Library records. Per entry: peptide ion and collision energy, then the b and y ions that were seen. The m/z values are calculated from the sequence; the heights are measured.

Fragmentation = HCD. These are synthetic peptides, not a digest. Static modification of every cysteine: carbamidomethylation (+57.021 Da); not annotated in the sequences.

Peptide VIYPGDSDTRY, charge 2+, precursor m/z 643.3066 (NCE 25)
1) 213.160: 43% "b2"
2) 376.223: 10% "b3"
3) 439.230: 10% "y3"
4) 455.699: 67% "y8^2"
5) 537.230: 81% "y9^2"
6) 641.289: 5% "y5"
7) 756.316: 2% "y6"
8) 813.337: 12% "y7"
9) 910.390: 100% "y8"
10) 1073.453: 32% "y9"
11) 1186.537: 1% "y10"

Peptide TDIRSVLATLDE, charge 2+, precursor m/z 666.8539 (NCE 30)
1) 148.060: 54% "y1"
2) 217.082: 12% "b2"
3) 263.087: 100% "y2"
4) 330.166: 28% "b3"
5) 376.171: 17% "y3"
6) 393.229: 7% "b7^2"
7) 428.748: 7% "b8^2"
8) 477.219: 7% "y4"
9) 479.272: 14% "b9^2"
10) 486.267: 4% "b4"
11) 548.256: 5% "y5"
12) 573.299: 6% "b5"
13) 672.367: 19% "b6"
14) 785.452: 47% "b7"
15) 856.489: 71% "b8"
16) 957.536: 72% "b9"
17) 1070.620: 47% "b10"
18) 1185.647: 16% "b11"

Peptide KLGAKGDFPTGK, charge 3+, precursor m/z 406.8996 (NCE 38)
1) 147.113: 34% "y1"
2) 201.621: 11% "y4^2"
3) 204.134: 86% "y2"
4) 242.186: 3% "b2"
5) 305.182: 54% "y3"
6) 370.245: 9% "b4"
7) 402.235: 100% "y4"
8) 425.227: 11% "y8^2"
9) 489.256: 6% "y10^2"
10) 549.303: 40% "y5"
11) 664.330: 6% "y6"
12) 670.388: 6% "b7"
13) 721.352: 49% "y7"
14) 817.457: 6% "b8"
15) 849.446: 11% "y8"
16) 977.505: 6% "y10"

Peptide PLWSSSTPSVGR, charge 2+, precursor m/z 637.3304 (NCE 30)
1) 175.119: 9% "y1"
2) 211.144: 66% "b2"
3) 232.140: 5% "y2"
4) 397.223: 19% "b3"
5) 418.241: 3% "y4"
6) 439.222: 1% "y9^2"
7) 484.255: 10% "b4"
8) 515.294: 33% "y5"
9) 532.262: 7% "y10^2"
10) 571.287: 3% "b5"
11) 616.341: 11% "y6"
12) 703.373: 29% "y7"
13) 790.405: 48% "y8"
14) 877.437: 83% "y9"
15) 1063.517: 100% "y10"
16) 1176.601: 13% "y11"

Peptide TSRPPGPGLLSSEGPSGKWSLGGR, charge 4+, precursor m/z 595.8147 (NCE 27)
1) 189.087: 2% "b2"
2) 289.162: 3% "y3"
3) 298.661: 1% "b6^2"
4) 345.188: 3% "b3"
5) 347.188: 2% "b7^2"
6) 375.698: 8% "b8^2"
7) 402.246: 2% "y4"
8) 432.240: 31% "b9^2"
9) 488.782: 22% "b10^2"
10) 489.278: 14% "y5"
11) 506.595: 3% "y15^3"
12) 522.783: 8% "y10^2"
13) 532.298: 7% "b11^2"
14) 551.294: 25% "y11^2"
15) 575.814: 1% "b12^2"
16) 595.648: 9% "y18^3"
17) 596.315: 24% "b6"
18) 615.815: 11% "y12^2"
19) 631.327: 2% "b19^3"
20) 640.336: 2% "b13^2"
21) 659.331: 30% "y13^2"
22) 660.338: 8% "b20^3"
23) 668.846: 1% "b14^2"
24) 675.357: 5% "y6"
25) 679.357: 3% "y21^3"
26) 702.847: 100% "y14^2"
27) 731.391: 7% "y22^3"
28) 750.389: 18% "b8"
29) 759.389: 33% "y15^2"
30) 760.401: 17% "y23^3"
31) 760.889: 3% "b16^2"
32) 815.931: 4% "y16^2"
33) 844.442: 8% "y17^2"
34) 860.474: 1% "y8"
35) 863.473: 23% "b9"
36) 976.557: 3% "b10"
37) 1044.558: 1% "y10"

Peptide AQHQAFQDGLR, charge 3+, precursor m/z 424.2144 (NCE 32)
1) 175.119: 39% "y1"
2) 200.103: 5% "b2"
3) 233.114: 3% "b4^2"
4) 268.632: 4% "b5^2"
5) 288.203: 6% "y2"
6) 337.162: 27% "b3"
7) 342.167: 2% "b6^2"
8) 345.224: 100% "y3"
9) 368.193: 1% "y6^2"
10) 460.251: 75% "y4"
11) 465.220: 27% "b4"
12) 536.258: 49% "b5"
13) 588.310: 54% "y5"
14) 683.326: 12% "b6"
15) 806.416: 4% "y7"
16) 934.474: 2% "y8"